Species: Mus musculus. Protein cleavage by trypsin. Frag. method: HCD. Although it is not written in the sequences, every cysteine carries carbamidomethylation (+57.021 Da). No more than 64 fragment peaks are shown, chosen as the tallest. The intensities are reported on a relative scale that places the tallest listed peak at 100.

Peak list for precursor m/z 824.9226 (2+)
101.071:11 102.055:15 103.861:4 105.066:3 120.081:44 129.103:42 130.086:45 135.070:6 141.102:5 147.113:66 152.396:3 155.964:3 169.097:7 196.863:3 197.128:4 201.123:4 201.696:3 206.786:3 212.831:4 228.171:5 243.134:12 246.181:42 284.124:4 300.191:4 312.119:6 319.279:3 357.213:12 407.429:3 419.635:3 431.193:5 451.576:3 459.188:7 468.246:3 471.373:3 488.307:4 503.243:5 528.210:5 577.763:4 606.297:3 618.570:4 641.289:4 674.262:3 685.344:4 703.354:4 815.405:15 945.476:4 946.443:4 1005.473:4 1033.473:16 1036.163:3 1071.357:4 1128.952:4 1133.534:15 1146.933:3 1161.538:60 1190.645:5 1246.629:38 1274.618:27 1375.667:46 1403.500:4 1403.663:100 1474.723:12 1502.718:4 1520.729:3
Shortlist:
1. [Gln->pyro-Glu]-QEAFSIRMSQLEVK (confidence 99%)
Modified residues: cyclisation to pyroglutamate on the N-terminus; Calculated mass: 1647.8290 Da; Matched intensity: 83%; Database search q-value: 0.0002; From protein: Desmoplakin (Dsp, E9Q557)
Interpreted peaks:
  101.071 Q immonium
  102.055 E immonium
  120.081 F immonium
  129.103 y1-H2O
  130.086 y1-NH3
  147.113 y1
  201.123 int(SI)
  228.171 y2-H2O
  243.134 int(LE)
  246.181 y2
  284.124 a3
  312.119 b3
  357.213 y3-H2O
  431.193 a4
  459.188 b4
  488.307 y4
  503.243 int(RMSQ)
  528.210 b5-H2O
  641.289 b6-H2O
  815.405 b7
  946.443 b8
  1033.473 b9
  1133.534 a10
  1161.538 b10
  1190.645 y10
  1246.629 a11
  1274.618 b11
  1375.667 a12
  1403.663 b12
  1502.718 b13